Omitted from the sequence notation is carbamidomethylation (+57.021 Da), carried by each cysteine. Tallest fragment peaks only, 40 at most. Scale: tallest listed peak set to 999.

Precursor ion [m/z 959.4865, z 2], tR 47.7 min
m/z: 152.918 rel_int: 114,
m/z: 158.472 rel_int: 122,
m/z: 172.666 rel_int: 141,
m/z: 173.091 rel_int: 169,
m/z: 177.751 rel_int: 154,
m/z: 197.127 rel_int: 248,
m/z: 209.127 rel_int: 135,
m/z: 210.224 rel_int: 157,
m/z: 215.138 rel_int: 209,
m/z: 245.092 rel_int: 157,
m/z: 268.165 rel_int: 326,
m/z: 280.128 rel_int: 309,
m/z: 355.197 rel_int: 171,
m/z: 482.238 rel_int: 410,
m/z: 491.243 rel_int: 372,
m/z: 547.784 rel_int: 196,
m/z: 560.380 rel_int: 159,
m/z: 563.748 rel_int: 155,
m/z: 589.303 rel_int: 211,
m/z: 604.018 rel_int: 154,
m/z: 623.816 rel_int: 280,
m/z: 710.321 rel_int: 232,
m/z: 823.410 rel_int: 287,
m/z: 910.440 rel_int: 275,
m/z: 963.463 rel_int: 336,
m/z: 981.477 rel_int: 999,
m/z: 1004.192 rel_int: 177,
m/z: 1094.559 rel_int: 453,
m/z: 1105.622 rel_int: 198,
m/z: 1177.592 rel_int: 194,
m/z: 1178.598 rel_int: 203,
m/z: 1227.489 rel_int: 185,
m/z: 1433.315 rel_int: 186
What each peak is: y2 +FN at 280.13, b2 +TA at 173.09, b7 at 710.32, b8 +L at 823.41, b9 +S at 910.44, b10 +A at 981.48, b10²⁺ at 491.24, b11 +L at 1094.56, b11²⁺ at 547.78, b10-H2O at 963.46, b10-H2O²⁺ at 482.24, b12-H2O at 1177.59, b12-H2O²⁺ at 589.30, int(LT-H2O) at 197.13, int(LT) at 215.14, int(PM[+15.9949]) at 245.09, b12-H2O M+1 at 1178.60
Best hit: TAHPM[+15.9949]GVLSALTSALTAFN - favoured, 80%; alternatively TAH[+15.9949]PMGVLSALTSALTAFN - outside chance, 5%; alternatively another sequence or form - outside chance, 15%
The doubt is over which residue is modified.
Source protein: Citrate synthase (Fjoh_0367, A5FN11)
Location: 127-145
Observed mass: 1916.958 Da

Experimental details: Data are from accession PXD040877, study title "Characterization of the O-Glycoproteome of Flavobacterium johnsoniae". This one is from Flavobacterium johnsoniae UW101. Cells fractionated into membrane, soluble and culture fluid; SDS-PAGE, 12 gel bands excised, in-gel trypsin digestion; label-free LC-MS/MS on Orbitrap Fusion Lumos. Protease: trypsin. Data acquired on Orbitrap Fusion Lumos.